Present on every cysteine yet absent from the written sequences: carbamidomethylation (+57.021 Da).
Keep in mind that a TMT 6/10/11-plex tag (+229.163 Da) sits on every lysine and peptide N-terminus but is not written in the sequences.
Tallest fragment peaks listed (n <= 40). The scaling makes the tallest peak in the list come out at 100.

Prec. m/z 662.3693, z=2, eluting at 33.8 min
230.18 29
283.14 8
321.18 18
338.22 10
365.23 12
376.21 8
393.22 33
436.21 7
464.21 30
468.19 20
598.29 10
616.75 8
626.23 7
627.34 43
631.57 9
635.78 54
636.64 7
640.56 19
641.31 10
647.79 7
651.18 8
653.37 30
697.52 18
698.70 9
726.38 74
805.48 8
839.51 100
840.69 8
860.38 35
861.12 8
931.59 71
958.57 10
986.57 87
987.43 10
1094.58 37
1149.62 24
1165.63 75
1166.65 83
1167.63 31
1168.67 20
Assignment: YAYVLFYR (0.99)
Mods: only the fixed ones
Formula: C64[13C]4H95N12[15N]O14
Calculated mass: 1322.7226 Da
Cleavages seen: 7 of 7
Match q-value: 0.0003
Observed mass: 1322.724 Da
Residues whose order the peaks leave open: none
Labelled peaks: 321.18 y2-NH3, 338.22 y2, 365.23 a1, 393.22 b1, 436.21 a2, 464.21 b2, 468.19 y3-NH3, 598.29 y4, 627.34 b3, 653.37 precursor-H2O++, 697.52 y5, 698.70 y5 isotope, 726.38 b4, 839.51 b5, 840.69 b5 isotope, 860.38 y6, 931.59 y7, 958.57 a6, 986.57 b6, 987.43 b6 isotope, 1149.62 b7

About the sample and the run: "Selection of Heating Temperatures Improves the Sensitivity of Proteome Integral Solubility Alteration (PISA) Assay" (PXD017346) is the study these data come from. Sample origin: Homo sapiens. The sample: material: cell line lysate. Proteins were digested with trypsin. For these measurements the instrument was Orbitrap Fusion and fragmentation was done by CID. Low-resolution MS/MS; allow 0.5 m/z on fragment masses.